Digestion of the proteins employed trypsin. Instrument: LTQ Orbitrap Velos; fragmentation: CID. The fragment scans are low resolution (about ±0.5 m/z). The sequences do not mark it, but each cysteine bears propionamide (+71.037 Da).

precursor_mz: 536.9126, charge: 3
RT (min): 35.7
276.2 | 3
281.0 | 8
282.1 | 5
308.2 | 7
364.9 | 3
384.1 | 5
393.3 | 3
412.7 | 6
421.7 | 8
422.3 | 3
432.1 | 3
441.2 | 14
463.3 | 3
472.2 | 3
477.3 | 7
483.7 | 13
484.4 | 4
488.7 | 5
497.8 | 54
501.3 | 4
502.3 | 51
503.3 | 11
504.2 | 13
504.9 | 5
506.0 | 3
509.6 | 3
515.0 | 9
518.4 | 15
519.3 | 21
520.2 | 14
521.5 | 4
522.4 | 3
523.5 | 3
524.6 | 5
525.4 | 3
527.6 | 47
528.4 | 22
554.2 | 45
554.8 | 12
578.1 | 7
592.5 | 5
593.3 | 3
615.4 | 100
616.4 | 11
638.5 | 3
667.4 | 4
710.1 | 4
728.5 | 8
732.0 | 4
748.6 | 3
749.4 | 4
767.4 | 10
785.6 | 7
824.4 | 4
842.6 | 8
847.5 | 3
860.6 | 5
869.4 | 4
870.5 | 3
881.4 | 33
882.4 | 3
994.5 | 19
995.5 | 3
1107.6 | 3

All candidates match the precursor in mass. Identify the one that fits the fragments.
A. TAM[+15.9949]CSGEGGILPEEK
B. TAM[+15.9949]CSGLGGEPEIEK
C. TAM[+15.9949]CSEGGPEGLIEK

The answer is A, TAM[+15.9949]CSGEGGILPEEK. How many b and y ions match? 17 for A, 7 for B and 11 for C.

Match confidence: 0.99
Peaks accounted for:
* 276.2 = y2
* 393.3 = y7²⁺
* 441.2 = b9²⁺
* 484.4 = y4-H2O
* 497.8 = b10²⁺
* 502.3 = y4
* 503.3 = y4 13C
* 515.0 = y10²⁺
* 554.2 = b11²⁺
* 615.4 = y5
* 616.4 = y5 13C
* 667.4 = b13²⁺
* 728.5 = y6
* 732.0 = b14²⁺
* 767.4 = b7
* 785.6 = y7
* 824.4 = b8
* 842.6 = y8
* 881.4 = b9
* 882.4 = b9 13C
* 994.5 = b10
* 995.5 = b10 13C
* 1107.6 = b11